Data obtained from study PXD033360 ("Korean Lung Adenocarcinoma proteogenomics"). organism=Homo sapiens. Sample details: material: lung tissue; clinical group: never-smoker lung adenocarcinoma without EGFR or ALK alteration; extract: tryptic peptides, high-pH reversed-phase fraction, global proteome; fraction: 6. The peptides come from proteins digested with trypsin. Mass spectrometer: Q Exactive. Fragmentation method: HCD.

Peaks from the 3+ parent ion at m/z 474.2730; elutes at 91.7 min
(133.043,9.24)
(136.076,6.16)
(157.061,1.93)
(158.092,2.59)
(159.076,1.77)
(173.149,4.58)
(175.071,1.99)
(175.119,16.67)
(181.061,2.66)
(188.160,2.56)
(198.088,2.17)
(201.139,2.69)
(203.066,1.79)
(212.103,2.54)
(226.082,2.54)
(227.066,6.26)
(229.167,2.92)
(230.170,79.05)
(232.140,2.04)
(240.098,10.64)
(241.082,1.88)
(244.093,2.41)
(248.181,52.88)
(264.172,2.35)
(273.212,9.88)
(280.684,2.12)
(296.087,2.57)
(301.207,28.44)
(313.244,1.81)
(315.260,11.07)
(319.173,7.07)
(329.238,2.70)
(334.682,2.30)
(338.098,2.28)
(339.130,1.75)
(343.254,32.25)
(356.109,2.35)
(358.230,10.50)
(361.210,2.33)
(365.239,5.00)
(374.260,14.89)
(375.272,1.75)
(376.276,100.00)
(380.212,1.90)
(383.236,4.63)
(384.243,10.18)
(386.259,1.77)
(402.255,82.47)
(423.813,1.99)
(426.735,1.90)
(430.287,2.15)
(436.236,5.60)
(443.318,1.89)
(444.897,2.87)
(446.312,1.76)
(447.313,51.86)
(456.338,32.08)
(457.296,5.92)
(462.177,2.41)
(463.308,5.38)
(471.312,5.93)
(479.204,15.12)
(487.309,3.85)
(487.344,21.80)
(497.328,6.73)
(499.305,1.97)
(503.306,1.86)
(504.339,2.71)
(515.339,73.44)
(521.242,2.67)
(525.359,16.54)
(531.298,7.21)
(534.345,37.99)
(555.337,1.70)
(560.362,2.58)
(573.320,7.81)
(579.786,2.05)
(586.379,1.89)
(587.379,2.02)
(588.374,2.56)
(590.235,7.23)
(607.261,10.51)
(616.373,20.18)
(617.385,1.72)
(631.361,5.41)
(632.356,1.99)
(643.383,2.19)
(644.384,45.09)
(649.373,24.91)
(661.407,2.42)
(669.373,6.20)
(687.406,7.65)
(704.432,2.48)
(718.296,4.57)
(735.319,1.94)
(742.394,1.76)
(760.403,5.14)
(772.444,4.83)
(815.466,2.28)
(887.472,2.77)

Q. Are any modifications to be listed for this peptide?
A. Yes, this peptide carries a TMT 6/10/11-plex tag on the N-terminus and a TMT 6/10/11-plex tag on K9.

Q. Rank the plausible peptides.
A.
* [+229.1629]-ATLEQDSAK[+229.1629]: 99%

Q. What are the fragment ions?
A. 159.076 -> SA internal, 175.071 -> DS-CO internal, 203.066 -> DS internal, 230.170 -> cleaved tag, 244.093 -> QD internal, 273.212 -> a1, 301.207 -> b1, 374.260 -> a2, 376.276 -> y1, 380.212 -> y5-H2O 2+, 384.243 -> b2-H2O, 402.255 -> b2, 430.287 -> y2-NH3, 447.313 -> y2, 487.344 -> a3, 497.328 -> b3-H2O, 515.339 -> b3, 534.345 -> y3, 631.361 -> y4-H2O, 644.384 -> b4, 649.373 -> y4, 760.403 -> y5-NH3, 772.444 -> b5, 887.472 -> b6